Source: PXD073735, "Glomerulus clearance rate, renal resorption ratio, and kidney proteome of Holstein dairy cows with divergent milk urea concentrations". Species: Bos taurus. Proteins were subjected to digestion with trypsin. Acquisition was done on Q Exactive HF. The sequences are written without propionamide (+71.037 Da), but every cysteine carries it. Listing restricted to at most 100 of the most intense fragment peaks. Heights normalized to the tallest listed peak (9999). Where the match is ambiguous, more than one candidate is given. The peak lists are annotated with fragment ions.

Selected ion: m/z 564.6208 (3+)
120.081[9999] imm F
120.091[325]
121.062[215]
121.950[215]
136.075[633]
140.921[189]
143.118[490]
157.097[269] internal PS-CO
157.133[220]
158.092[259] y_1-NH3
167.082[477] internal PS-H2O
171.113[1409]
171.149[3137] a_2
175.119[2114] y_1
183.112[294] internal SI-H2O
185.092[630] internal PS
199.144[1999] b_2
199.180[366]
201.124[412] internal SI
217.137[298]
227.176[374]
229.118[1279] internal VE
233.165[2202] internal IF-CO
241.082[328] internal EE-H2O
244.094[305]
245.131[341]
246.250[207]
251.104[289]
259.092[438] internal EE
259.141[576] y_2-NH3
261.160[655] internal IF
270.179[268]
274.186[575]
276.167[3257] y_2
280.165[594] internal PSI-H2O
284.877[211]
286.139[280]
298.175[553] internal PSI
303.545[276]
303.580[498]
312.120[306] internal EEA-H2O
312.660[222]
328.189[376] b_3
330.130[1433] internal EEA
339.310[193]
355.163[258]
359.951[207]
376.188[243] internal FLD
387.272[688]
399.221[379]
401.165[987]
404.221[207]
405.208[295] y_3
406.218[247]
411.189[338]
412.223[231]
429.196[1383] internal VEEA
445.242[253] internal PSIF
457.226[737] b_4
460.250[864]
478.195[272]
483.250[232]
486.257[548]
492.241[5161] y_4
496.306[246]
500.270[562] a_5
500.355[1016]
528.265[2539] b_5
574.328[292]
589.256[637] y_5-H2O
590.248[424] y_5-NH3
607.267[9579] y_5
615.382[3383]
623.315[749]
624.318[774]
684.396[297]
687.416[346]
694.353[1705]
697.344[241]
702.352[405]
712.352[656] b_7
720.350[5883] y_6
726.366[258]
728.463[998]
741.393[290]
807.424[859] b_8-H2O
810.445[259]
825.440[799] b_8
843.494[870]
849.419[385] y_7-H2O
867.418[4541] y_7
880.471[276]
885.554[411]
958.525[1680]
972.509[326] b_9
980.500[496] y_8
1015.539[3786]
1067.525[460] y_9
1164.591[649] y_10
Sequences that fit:
#1 VVEEAPSIFLDSETR: near certain, 99%
Elemental formula: C74H118N18O27; Calculated monoisotopic mass: 1690.8414 Da; Precursor error: -0.5 ppm; Intensity explained: 68%; Source protein: Propionyl-CoA carboxylase alpha chain, mitochondrial (PCCA, A0A3Q1LYL5); Residues: 299-313; Protein's organism: Bos taurus; Residues whose order the peaks leave open: none
Probably mixed in: LGDDIDLIVR (2+), giving b_2 171.113, y_2 274.186, b_3 286.139, y_3 387.272, b_4 401.165, y_4 500.355, y_5 615.382, y_6 728.463, y_7 843.494, y_8 958.525, y_9 1015.539